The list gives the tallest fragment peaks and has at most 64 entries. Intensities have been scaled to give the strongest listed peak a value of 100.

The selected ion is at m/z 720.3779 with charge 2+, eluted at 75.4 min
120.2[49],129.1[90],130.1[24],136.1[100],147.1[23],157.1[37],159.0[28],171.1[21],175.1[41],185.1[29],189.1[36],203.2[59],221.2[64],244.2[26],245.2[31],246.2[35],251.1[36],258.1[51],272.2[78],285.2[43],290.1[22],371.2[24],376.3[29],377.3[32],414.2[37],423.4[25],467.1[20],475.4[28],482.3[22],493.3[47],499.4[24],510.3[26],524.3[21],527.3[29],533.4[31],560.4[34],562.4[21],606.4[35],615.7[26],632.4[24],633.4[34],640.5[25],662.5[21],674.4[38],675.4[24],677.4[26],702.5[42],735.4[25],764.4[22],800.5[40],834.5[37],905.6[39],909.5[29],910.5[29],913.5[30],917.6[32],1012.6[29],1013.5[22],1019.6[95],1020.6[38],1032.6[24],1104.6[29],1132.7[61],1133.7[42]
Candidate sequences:
1. GVQELLGHANLSTT: almost certain
PTMs: none | Molecular formula: C61H102N18O22 | Calculated monoisotopic mass: 1438.7416 Da | Mass error: -0.2 ppm | Cleavages seen: 11 of 13 | Neutral mass: 1438.741 Da | Cleavage: one end was not made by the enzyme | Residues the ladder does not order: G1-V2, G7-H8
Matched peaks:
- y_1, 120.2
- a_2, 129.1
- b_2, 157.1
- y_2, 221.2
- b_3, 285.2
- y_3-H2O, 290.1
- b_4, 414.2
- a_5, 499.4
- b_5-NH3, 510.3
- b_5, 527.3
- y_6, 606.4
- b_6, 640.5
- y_8, 800.5
- b_8, 834.5
- b_9, 905.6
- y_9, 913.5
- b_10, 1019.6
- b_10 iso1, 1020.6
- b_11, 1132.7
- b_11 iso1, 1133.7

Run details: Digestion protease: trypsin. Instrument: Orbitrap Fusion, HCD. The fragment scans are low resolution (about ±0.5 m/z).